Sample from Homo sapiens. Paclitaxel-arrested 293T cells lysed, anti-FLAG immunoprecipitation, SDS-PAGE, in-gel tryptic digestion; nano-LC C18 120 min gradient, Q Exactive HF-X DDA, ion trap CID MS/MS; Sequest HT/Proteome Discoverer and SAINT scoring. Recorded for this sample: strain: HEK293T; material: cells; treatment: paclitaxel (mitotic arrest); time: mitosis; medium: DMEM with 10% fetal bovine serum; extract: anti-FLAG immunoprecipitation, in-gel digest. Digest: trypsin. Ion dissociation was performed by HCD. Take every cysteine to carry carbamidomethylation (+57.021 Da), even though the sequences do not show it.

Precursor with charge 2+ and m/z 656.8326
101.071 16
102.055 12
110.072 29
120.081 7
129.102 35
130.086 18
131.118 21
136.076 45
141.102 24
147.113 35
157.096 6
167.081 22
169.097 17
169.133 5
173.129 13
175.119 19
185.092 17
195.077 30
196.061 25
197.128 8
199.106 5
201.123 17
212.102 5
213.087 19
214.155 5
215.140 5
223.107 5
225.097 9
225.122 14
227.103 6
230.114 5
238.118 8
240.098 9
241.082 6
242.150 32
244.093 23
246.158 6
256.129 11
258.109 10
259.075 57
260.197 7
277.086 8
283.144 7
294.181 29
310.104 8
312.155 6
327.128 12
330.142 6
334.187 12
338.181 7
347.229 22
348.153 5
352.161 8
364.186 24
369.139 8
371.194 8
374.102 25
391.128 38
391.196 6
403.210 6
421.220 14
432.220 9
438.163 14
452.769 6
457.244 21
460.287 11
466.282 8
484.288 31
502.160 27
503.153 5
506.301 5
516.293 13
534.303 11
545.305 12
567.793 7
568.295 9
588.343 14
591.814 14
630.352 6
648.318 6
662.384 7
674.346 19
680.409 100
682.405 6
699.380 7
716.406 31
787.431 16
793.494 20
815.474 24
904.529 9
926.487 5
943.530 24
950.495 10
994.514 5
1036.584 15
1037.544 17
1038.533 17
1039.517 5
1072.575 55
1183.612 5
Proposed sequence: EM[+15.9949]DQLPVHSIK
How sure: 0.99
Mods: oxidation on M2
Formula: C56H93N15O19S
Theoretical neutral mass: 1311.6493 Da
Mass error: +1.0 ppm
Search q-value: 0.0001
Organism: Homo sapiens
Marked peaks:
147.113: y1
260.197: y2
347.229: y3
484.288: y4
680.409: y6
793.494: y7
1036.584: y9
1183.612: y10
277.086: b2
129.102: y1-H2O
130.086: y1-NH3
466.282: y4-H2O
904.529: y8-NH3
452.769: y8-NH3^2
213.087: b2-CH4SO
259.075: b2-H2O
374.102: b3-H2O
502.160: b4-H2O
102.055: a1
648.318: prec-NH3^2
334.187: int(PVH)
338.181: int(HSI)
391.128: int(M[+15.9949]DQ)
421.220: int(PVHS)
534.303: int(PVHSI)
101.071: imm Q
110.072: imm H